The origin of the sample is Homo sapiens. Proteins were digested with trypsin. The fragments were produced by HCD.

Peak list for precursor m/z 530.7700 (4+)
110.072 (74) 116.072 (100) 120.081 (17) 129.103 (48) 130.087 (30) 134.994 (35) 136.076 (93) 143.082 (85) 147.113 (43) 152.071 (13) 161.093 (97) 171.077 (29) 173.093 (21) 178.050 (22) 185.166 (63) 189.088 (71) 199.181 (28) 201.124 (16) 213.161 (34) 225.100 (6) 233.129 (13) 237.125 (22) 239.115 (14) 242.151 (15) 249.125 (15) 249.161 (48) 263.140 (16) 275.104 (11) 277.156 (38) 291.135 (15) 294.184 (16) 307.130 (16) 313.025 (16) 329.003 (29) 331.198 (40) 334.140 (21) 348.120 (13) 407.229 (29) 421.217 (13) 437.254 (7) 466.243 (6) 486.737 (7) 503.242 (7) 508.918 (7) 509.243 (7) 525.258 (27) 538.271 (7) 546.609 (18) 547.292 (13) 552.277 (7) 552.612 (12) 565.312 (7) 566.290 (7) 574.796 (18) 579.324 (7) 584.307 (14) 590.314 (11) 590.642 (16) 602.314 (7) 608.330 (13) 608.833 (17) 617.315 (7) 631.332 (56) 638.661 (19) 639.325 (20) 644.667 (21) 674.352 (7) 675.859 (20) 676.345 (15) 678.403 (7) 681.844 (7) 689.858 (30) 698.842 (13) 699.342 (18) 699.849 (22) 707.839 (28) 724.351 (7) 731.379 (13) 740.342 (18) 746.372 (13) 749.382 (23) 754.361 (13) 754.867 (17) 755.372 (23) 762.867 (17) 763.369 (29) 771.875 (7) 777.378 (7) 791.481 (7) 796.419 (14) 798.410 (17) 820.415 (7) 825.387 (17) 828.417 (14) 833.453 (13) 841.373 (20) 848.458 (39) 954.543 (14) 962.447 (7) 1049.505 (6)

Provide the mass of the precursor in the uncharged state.
It comes to 2119.051 Da, via (m/z − 1.00728) × 4.

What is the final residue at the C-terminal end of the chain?
Lysine, K.

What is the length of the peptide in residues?
The peptide has 18 residues.

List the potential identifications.
STYLIQHSVIHTGEM[+15.9949]PYK (prob. 0.99)

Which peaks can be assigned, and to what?
161.093 is a2; 136.076 is immonium Y; 110.072 is immonium H; 189.088 is b2; 631.332 is b11-H2O^2; 129.103 is y1-H2O; 147.113 is y1; 130.087 is y1-NH3; 407.229 is y3; 763.369 is y13-NH3^2; 171.077 is b2-H2O; 707.839 is y12^2; 699.849 is y12-NH3^2 13C; 334.140 is b3-H2O; 644.667 is y16^3; 639.325 is y11^2; 841.373 is y7; 699.342 is y12-NH3^2; 740.342 is y6; 762.867 is y13-H2O^2; 796.419 is y14-CH4SO^2; 828.417 is y14^2; 698.842 is y12-H2O^2; 552.612 is y14^3; 590.314 is y15^3; 437.254 is internal-HSVI; 771.875 is y13^2; 777.378 is y7-CH4SO; 466.243 is internal-IQHS

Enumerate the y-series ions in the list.
y1, y3, y6, y7, y11, y12, y13, y14, y15 and y16.

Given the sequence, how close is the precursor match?
m/z (calc) = 530.7675; error = +4.7 ppm.